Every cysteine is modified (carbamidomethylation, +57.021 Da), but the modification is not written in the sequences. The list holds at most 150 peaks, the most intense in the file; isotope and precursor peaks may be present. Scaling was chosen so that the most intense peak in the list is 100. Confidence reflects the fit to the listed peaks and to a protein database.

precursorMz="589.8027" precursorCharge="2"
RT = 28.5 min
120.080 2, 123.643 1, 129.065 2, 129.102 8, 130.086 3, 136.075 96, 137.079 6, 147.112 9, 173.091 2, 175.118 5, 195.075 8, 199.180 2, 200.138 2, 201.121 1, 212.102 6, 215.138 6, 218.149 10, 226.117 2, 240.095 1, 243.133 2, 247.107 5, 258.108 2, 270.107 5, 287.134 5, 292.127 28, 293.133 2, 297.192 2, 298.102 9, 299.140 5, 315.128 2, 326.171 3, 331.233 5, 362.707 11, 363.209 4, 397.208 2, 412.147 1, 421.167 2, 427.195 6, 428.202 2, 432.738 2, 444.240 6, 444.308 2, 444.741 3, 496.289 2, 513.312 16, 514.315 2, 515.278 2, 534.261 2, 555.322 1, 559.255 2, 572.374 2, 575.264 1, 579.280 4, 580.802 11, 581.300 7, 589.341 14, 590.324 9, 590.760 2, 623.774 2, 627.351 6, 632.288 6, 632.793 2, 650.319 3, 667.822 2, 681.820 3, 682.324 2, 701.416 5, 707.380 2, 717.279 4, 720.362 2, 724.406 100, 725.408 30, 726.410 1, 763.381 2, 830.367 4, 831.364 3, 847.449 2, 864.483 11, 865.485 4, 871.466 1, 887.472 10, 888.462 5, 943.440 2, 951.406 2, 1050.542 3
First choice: AGYYPNPQIR (prob. 99%)
Mods: none; Mass error: +2.4 ppm; Matched intensity: 59%; Cleavages seen: 6 of 9; Protein match: Nuclear RNA export factor 1 (nxf-1, Q9XVS7); Organism: Caenorhabditis elegans; Measured neutral mass: 1177.591 Da; Residues whose order the peaks leave open: A1-G2, P7-I9
Peak annotations: 175.118 is y1 | 513.312 is y4 | 627.351 is y5 | 724.406 is y6 | 362.707 is y6 2+ | 887.472 is y7 | 444.240 is y7 2+ | 1050.542 is y8 | 129.065 is b2 | 292.127 is b3 | 496.289 is y4-NH3 | 707.380 is y6-NH3 | 212.102 is int. PN | 226.117 is int. PQ | 136.075 is Imm-Y | 137.079 is Imm-Y 13C | 293.133 is b3 13C | 363.209 is y6 2+ 13C | 444.741 is y7 2+ 13C | 514.315 is y4 13C | 725.408 is y6 13C | 726.410 is y6 13C2

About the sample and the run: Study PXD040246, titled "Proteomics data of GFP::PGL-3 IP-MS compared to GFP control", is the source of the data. Taxonomy: Caenorhabditis elegans. Experimental condition: material: embryos; treatment: heat stress (26 °C); extract: GFP-Trap immunoprecipitation. Digestion: trypsin. Precursors were fragmented using HCD; instrument: Orbitrap Exploris 480.